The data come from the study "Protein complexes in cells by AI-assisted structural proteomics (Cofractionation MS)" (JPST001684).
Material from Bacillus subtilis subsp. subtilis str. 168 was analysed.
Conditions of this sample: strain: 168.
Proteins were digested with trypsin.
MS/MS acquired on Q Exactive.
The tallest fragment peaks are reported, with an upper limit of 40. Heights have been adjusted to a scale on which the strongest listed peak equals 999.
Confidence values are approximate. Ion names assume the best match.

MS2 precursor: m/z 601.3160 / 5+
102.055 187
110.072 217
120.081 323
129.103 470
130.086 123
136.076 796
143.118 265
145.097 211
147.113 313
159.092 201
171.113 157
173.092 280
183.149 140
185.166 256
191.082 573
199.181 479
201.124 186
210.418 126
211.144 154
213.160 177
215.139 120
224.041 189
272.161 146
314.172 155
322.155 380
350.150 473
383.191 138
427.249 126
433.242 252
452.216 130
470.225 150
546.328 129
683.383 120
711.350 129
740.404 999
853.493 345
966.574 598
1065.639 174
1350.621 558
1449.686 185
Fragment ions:
102.06: immonium E
110.07: immonium H
129.10: y1-H2O
130.09: y1-NH3
136.08: immonium Y
143.12: int VA-CO
147.11: y1
159.09: immonium W
171.11: int VA
173.09: y4-NH3 2+
185.17: int VL-CO
213.16: int VL
272.16: int TAV
314.17: int LAE
322.16: a2
350.15: b2
427.25: y9 2+
433.24: y5
546.33: y6
683.38: y7
740.40: y8
853.49: y9
966.57: y10
1065.64: y11
1350.62: b11
1449.69: b12
Hits:
1) YWLAEHHNIEGVASSATAVLIGHIAGGTK, fairly confident, 90%
Chemical formula: C135H208N38O40 | Theoretical neutral mass: 3001.5410 Da | Intensity explained: 73% | Bonds covered: 11 of 28 | Source protein: Uncharacterized protein YvbT (yvbT, O32254) | Location: 47-75 | Organism: Bacillus subtilis | Stretches of unproven order: Y1-W2, L3-G11, A13-A18, A25-T28